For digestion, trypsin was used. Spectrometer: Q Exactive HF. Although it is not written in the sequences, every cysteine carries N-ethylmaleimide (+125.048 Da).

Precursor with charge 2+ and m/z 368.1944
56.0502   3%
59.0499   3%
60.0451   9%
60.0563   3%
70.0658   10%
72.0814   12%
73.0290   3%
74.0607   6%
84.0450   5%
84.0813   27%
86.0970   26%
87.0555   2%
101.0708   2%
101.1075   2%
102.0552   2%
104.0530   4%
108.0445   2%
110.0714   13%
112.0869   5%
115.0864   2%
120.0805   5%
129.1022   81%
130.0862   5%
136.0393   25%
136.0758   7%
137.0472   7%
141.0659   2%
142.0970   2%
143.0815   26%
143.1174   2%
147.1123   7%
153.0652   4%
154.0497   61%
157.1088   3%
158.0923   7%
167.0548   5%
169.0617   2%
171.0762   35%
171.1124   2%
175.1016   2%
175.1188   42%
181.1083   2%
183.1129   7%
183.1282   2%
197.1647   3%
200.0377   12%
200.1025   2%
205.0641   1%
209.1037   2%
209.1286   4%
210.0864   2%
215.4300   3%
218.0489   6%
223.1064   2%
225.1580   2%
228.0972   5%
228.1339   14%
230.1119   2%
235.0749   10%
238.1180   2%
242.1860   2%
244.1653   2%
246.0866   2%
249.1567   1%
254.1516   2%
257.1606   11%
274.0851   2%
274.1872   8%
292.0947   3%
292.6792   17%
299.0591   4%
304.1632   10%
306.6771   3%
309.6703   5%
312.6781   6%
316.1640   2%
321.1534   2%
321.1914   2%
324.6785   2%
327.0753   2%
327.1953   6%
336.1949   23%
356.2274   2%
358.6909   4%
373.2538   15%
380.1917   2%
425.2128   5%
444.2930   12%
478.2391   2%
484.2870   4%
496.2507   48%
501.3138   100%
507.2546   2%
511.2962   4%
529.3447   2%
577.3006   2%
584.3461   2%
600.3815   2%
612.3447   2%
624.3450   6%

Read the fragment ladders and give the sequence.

From precursor m/z 368.1944 and charge 2+, the neutral mass comes to 734.374 Da.

The y series is read from the C-terminus and starts from water plus a proton (19.018):
y1 175.1188: +156.1010 = R
y2 274.1872: +99.0684 = V
y3 373.2538: +99.0666 = V
y4 444.2930: +71.0392 = A
y5 501.3138: +57.0208 = G
MH+ - last y ion: 234.07 = a gap, perhaps M(+15.99) + S

b ladder as read from the N-terminus, with a proton (1.007) as the base:
b2 235.0749: +234.0676 = a gap, perhaps M(+15.99) + S
b3 292.0947: +57.0198 = G

Result: {234.0676}GAVVR, incomplete where a mass is shown.

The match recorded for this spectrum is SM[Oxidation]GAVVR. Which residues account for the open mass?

234.0676 = SM[Oxidation] (calculated 234.067)
The whole peptide comes to 734.375 Da, against 734.374 measured.

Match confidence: 99%
Marked peaks: 60.0451 is a1, 72.0814 is imm. V, 104.0530 is imm. M, 112.0869 is imm. R-NH3, 157.1088 is y1-H2O, 158.0923 is y1-NH3, 171.0762 is b2-CH4SO, 175.1188 is y1, 228.0972 is b3-CH4SO, 228.1339 is int GAV, 235.0749 is b2, 257.1606 is y2-NH3, 274.0851 is b3-H2O, 274.1872 is y2, 292.0947 is b3, 292.6792 is y6-CH4SO(2+), 316.1640 is y6-NH3(2+), 324.6785 is y6(2+), 336.1949 is parent-CH4SO(2+), 356.2274 is y3-NH3, 373.2538 is y3, 444.2930 is y4, 484.2870 is y5-NH3, 501.3138 is y5